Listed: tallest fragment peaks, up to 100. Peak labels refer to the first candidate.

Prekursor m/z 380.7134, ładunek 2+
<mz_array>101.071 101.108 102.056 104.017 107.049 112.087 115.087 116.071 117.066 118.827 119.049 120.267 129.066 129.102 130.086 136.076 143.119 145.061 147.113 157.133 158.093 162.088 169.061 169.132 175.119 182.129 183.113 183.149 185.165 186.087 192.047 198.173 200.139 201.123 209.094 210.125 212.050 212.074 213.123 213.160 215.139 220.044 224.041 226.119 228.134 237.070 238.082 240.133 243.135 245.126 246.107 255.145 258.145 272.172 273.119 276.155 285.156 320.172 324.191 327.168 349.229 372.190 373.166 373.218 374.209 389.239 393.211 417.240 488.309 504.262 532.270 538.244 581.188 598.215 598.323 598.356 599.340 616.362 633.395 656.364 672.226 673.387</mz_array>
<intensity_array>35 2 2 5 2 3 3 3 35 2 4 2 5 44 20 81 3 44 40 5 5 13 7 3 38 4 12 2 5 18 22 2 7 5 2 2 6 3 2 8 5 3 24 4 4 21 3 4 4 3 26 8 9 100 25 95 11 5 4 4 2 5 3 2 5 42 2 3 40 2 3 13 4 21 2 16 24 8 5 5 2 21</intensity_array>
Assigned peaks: no ion series assigned
Match: unidentified

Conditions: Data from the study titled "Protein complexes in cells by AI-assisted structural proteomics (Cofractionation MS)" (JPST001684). Sampled organism(s): Bacillus subtilis subsp. subtilis str. 168. Recorded for this sample: strain: 168. Peptides were generated by digestion with trypsin. The instrument in this experiment was Q Exactive.